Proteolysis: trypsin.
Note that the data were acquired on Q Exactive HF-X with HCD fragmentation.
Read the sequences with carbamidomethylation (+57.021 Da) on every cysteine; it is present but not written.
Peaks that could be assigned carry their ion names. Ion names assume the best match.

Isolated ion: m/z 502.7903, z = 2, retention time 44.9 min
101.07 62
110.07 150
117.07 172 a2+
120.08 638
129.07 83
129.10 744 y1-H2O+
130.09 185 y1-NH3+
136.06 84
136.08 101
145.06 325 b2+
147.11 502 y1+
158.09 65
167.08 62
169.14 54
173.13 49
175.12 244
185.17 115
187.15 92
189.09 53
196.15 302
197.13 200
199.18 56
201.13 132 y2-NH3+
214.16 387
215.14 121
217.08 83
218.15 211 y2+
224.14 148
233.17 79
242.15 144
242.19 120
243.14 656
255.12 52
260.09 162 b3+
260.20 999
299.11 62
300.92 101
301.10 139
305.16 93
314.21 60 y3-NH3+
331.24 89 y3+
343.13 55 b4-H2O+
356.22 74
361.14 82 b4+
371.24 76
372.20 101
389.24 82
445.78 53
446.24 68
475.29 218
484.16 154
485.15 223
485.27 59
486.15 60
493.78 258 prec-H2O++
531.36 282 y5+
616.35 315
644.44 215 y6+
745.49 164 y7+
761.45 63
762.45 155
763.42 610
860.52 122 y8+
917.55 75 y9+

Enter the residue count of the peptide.
10 residues.

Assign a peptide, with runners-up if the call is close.
SGDTLSLIAK
Confidence in the match: firm
Other candidates: none

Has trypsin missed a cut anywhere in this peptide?
No site was missed.

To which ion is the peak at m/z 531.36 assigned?
m/z 531.36 is labelled y5+, which refers to the last 5 residues (SLIAK), charge 1+.